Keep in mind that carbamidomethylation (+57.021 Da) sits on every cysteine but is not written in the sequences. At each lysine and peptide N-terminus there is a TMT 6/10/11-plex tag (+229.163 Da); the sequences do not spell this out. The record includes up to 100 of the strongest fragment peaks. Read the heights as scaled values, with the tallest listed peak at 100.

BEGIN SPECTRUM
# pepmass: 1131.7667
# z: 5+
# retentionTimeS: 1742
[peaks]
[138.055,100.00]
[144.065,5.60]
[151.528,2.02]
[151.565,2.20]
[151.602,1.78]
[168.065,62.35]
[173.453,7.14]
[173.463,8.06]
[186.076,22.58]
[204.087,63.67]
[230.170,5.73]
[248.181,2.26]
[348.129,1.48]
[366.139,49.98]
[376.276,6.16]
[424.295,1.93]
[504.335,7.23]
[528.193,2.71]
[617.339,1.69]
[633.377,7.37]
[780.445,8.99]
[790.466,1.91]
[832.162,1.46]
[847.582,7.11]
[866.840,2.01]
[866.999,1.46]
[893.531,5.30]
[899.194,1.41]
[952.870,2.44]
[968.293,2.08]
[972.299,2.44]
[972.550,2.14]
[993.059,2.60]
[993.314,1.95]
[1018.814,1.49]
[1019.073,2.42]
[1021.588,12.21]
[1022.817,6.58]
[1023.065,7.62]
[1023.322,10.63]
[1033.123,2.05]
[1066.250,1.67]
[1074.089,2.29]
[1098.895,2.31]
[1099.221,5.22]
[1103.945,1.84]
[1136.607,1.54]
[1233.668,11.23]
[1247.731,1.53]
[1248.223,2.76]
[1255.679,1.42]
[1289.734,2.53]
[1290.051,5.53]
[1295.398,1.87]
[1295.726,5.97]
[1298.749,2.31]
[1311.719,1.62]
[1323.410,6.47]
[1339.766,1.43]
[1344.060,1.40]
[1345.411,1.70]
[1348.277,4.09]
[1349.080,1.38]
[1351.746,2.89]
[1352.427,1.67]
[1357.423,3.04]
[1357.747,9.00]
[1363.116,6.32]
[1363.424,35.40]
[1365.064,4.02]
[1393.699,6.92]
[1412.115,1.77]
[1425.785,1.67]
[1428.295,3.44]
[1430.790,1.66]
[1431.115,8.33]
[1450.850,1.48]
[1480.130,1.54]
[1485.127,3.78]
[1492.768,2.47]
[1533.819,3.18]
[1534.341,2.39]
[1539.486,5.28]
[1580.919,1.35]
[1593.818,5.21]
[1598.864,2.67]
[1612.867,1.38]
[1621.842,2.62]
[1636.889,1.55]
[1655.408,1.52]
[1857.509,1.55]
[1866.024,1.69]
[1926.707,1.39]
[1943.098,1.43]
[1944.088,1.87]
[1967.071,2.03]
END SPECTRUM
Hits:
1. FLKPYTLEEQKN(+1768.64)LTVCPDGALFEQK as its M+1 isotope (90%)
Elemental formula: C235[13C]16H402N40[15N]4O98S; Theoretical neutral mass: 5652.7964 Da; Intensity explained: 75%; Bond coverage: 14 of 24; Organism: Homo sapiens; Order taken from the database: F1-K3, P4-E9, Q10-K11, N12-L13, G19-A20
Marked peaks:
* 138.055 = ox HexNAc fragment
* 204.087 = ox HexNAc
* 168.065 = ox HexNAc-2H2O
* 366.139 = ox HexHexNAc
* 1363.424 = Y1+++
* 186.076 = ox HexNAc-H2O
* 1021.588 = y7+
* 1233.668 = y9+
* 1023.322 = Y1++++ iso2
* 780.445 = y4+
* 1431.115 = Y2+++
* 1023.065 = Y1++++ iso1
* 633.377 = y3+
* 504.335 = y2+
* 847.582 = b3+
* 1393.699 = y10+
* 1022.817 = Y1++++
* 376.276 = y1+
* 1295.726 = Y0+++
* 230.170 = whole tag
* 144.065 = ox HexNAc fragment
* 893.531 = y5+
* 1593.818 = y12+
* 1485.127 = Y3+++
* 528.193 = ox Hex2HexNAc
* 1492.768 = y11+
* 1033.123 = b11++
* 424.295 = b3++
* 790.466 = b9++
* 1412.115 = Y1+Fuc+++
* 617.339 = y9++
* 1136.607 = y8+
* 1943.098 = Y0++

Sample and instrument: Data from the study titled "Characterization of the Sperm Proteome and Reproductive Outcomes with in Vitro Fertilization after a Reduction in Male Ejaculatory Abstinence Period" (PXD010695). In terms of species, the sample is from Homo sapiens. Protein cleavage by trypsin. Data were collected with HCD fragmentation on Orbitrap Fusion.